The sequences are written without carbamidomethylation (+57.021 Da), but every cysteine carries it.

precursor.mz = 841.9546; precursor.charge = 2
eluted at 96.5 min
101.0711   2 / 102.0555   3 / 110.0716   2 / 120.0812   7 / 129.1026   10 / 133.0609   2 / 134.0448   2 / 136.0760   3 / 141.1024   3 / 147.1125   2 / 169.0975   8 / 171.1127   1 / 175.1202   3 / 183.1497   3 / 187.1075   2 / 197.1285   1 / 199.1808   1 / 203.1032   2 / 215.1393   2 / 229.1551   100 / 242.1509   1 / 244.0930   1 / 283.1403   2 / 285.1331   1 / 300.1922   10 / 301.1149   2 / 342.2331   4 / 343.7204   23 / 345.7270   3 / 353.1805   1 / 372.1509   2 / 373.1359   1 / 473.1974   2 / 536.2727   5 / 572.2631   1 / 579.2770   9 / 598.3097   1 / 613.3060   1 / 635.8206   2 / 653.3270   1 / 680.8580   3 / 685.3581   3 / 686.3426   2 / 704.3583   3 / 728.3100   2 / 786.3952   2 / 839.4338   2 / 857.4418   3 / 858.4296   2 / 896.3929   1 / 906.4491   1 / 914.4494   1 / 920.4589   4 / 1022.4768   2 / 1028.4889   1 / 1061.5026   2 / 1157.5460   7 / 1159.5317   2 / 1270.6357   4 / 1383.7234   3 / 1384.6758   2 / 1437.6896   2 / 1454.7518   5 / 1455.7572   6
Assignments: 229.1551 is y2, 300.1922 is y3, 572.2631 is b5, 685.3581 is b6, 786.3952 is b7, 857.4418 is b8, 914.4494 is b9, 1028.4889 is b10, 1157.5460 is b11, 579.2770 is b11^2, 1270.6357 is b12, 635.8206 is b12^2, 1383.7234 is b13, 1454.7518 is b14, 839.4338 is b8-H2O, 141.1024 is internal AP-CO, 169.0975 is internal AP, 197.1285 is internal LT-H2O, 215.1393 is internal LT, 242.1509 is internal QL, 244.0930 is internal NE, 301.1149 is internal GNE, 372.1509 is internal AGNE, 373.1359 is internal DEQ, 101.0711 is Q immonium, 102.0555 is E immonium, 1455.7572 is b14 M+1
Matches: {"KADEQLTAGNEILAPI": "99%"}
Chemical formula: C73H123N19O26
Calculated monoisotopic mass: 1681.8887 Da
Intensity explained: 63%
Bonds covered: 10 of 15
Stretches of unproven order: K1-Q5, P15-I16

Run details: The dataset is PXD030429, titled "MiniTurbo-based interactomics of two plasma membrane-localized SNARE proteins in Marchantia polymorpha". The sample is from Marchantia polymorpha. Streptavidin or Myc-Trap pulldown, on-bead trypsin digestion, stage-tip desalting; nanoLC C18 (EASY-nLC) coupled to Q Exactive (Plus), DDA Top10/Top15 HCD. Peptides were generated by digestion with trypsin. Instrument used: Q Exactive. Fragmentation used: HCD.